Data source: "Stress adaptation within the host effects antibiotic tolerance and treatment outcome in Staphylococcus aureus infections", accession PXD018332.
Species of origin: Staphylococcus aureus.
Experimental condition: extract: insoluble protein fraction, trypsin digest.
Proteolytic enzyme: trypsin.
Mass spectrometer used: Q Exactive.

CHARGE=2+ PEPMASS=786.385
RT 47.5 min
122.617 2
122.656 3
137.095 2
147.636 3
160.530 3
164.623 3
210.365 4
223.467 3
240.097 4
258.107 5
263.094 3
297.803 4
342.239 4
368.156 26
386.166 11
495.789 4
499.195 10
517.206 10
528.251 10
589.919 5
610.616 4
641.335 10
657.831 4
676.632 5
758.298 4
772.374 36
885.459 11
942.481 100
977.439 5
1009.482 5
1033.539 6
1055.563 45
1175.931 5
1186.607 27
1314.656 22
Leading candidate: EQQMIGIMITHDR (prob. 0.99)
Mods: none; Intensity explained: 81%; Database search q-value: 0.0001; Source protein: Putative hemin import ATP-binding protein HrtA (hrtA, Q99RR8); Position in protein: 190-202; Taxon: Staphylococcus aureus; Observed mass: 1570.755 Da
Identified fragments:
122.617 2 <?>
122.656 3 <?>
137.095 2 <?>
147.636 3 <?>
160.530 3 <?>
164.623 3 <?>
210.365 4 <?>
223.467 3 <?>
240.097 4 <b2-H2O>
258.107 5 <b2>
263.094 3 <?>
297.803 4 <?>
342.239 4 <?>
368.156 26 <b3-H2O>
386.166 11 <b3>
495.789 4 <?>
499.195 10 <b4-H2O>
517.206 10 <b4>
528.251 10 <y4>
589.919 5 <?>
610.616 4 <?>
641.335 10 <y5>
657.831 4 <y11^2>
676.632 5 <?>
758.298 4 <?>
772.374 36 <y6>
885.459 11 <y7>
942.481 100 <y8>
977.439 5 <?>
1009.482 5 <?>
1033.539 6 <?>
1055.563 45 <y9>
1175.931 5 <?>
1186.607 27 <y10>
1314.656 22 <y11>